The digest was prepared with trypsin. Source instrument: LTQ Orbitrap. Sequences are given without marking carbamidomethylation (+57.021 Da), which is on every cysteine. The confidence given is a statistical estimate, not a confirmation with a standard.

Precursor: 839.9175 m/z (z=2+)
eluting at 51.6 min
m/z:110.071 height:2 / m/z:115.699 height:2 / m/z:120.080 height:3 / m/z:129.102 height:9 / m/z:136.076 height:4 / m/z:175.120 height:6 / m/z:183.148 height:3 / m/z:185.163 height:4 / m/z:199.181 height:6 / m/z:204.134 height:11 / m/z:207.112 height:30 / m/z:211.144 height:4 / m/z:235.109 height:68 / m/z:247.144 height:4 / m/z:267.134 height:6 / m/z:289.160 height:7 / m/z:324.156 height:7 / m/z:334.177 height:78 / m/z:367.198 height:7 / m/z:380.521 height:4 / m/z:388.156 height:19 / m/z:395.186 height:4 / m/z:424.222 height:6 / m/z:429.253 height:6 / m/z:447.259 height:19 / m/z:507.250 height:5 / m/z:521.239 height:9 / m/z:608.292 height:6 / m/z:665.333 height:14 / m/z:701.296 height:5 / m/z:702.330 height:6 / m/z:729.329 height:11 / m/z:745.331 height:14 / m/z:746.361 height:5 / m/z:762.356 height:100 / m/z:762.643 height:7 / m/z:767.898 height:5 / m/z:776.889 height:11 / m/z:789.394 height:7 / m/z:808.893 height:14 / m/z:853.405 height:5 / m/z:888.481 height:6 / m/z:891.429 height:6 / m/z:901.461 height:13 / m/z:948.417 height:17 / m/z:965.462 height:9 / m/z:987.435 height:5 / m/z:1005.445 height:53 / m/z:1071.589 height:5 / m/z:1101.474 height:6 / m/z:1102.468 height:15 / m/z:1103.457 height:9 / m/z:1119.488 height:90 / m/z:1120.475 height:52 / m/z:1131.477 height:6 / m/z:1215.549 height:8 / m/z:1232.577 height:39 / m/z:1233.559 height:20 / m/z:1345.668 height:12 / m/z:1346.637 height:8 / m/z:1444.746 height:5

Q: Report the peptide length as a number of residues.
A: Residue count: 16.

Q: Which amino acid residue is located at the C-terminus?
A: That is arginine (R).

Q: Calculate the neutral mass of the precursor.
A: It comes to 1677.820 Da, via (m/z − 1.00728) × 2.

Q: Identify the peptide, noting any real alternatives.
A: SFVLINGGEPGTTCAR, probability 99%

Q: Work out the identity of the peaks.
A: 120.080 is F immonium; 175.120 is y1; 207.112 is a2; 235.109 is b2; 247.144 is internal FV; 334.177 is b3; 429.253 is b4-H2O; 447.259 is b4; 608.292 is y5; 745.331 is y7-NH3; 762.356 is y7; 948.417 is y9; 987.435 is y10-H2O; 1005.445 is y10; 1101.474 is y11-H2O; 1102.468 is y11-NH3; 1119.488 is y11; 1215.549 is y12-NH3; 1232.577 is y12; 1345.668 is y13; 1444.746 is y14

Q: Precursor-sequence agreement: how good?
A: Expected m/z 839.9145; deviation +3.6 ppm.

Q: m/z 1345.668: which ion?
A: For m/z 1345.668, the assignment is y13: the last 13 residues (LINGGEPGTTCAR), charge 1+.